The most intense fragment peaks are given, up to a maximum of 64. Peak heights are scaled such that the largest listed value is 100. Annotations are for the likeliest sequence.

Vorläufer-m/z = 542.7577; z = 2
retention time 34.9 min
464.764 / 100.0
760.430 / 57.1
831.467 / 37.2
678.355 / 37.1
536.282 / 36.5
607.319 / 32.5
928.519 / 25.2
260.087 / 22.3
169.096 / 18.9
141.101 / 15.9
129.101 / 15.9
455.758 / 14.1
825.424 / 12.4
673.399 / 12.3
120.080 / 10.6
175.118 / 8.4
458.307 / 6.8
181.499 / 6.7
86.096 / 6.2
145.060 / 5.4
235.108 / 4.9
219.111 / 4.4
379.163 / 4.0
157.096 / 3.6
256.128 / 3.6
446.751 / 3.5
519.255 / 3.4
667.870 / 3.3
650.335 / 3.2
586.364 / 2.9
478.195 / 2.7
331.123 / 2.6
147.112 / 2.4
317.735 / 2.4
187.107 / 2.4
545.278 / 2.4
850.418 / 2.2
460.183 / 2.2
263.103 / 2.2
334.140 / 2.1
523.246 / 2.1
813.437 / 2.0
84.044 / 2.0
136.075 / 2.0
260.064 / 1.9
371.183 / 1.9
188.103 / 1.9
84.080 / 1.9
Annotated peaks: 175.118 [y1 +R] | 536.282 [y4 +PTY] | 607.319 [y5 +A] | 678.355 [y6 +A] | 825.424 [y7 +F] | 145.060 [b2 +SG] | 260.087 [b3 +D] | 478.195 [b5 +FA] | 519.255 [y4-NH3] | 460.183 [b5-H2O] | 334.140 [internal-DFA] | 120.080 [imm(F)] | 136.075 [imm(Y)]
Suggested sequence: SGDFAAPTYR (prob. 99%)
Intensity explained: 32%
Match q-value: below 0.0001
Neutral mass: 1083.501 Da
Residues whose order the peaks leave open: S1-G2, P7-Y9
Probable second peptide in the scan: GVPASSQGILR/2 at m/z 542.81, with 157.096 [b2] | 458.307 [y4] | 586.364 [y5] | 673.399 [y6] | 760.430 [y7] | 831.467 [y8] | 928.519 [y9]

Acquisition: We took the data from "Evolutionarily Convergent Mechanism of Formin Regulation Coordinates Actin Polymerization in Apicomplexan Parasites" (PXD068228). Organism: Toxoplasma gondii ME49. Experimental condition: strain: ME49; extract: in-gel tryptic digest. Digestion protease: trypsin. Analysis was carried out on Orbitrap Eclipse.